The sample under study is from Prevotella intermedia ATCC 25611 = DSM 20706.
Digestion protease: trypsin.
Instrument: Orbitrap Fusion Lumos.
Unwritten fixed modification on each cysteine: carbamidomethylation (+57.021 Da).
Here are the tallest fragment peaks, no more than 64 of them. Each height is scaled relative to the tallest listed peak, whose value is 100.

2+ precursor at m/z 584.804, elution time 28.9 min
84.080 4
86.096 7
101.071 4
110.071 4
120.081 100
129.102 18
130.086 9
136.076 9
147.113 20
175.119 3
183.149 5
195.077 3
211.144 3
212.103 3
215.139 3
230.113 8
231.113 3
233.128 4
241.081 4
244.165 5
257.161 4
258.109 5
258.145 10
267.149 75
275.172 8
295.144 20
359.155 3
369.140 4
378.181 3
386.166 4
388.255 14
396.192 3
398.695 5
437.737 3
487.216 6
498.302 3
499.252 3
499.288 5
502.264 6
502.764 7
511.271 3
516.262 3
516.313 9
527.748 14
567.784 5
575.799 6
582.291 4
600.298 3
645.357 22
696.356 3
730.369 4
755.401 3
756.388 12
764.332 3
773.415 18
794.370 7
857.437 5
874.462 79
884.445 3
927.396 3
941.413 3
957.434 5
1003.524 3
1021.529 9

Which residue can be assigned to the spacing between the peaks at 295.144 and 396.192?
The gap equals 101.048 and corresponds to threonine (T), which has a residue mass of 101.048.

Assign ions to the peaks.
  84.080 immonium K-NH3
  86.096 immonium L/I
  101.071 immonium Q
  120.081 immonium F
  129.102 y1-H2O
  130.086 y1-NH3
  147.113 y1
  212.103 int TQ-H2O
  230.113 int TQ
  257.161 y2-H2O
  258.109 int QE
  258.145 y2-NH3
  267.149 a2
  275.172 y2
  295.144 b2
  359.155 int TQE
  378.181 b3-H2O
  386.166 int QEQ
  388.255 y3
  396.192 b3
  437.737 y7++
  487.216 int TQEQ
  498.302 y4-H2O
  499.252 int QEQL
  499.288 y4-NH3
  502.264 y8-H2O++
  502.764 y8-H2O++ isotope
  511.271 y8++
  516.313 y4
  575.799 precursor-H2O++
  645.357 y5
  755.401 y6-H2O
  756.388 y6-NH3
  764.332 b6-NH3
  773.415 y6
  857.437 y7-NH3
  874.462 y7
  1003.524 y8-H2O
  1021.529 y8

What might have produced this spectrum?
FFTQEQLQK (0.99)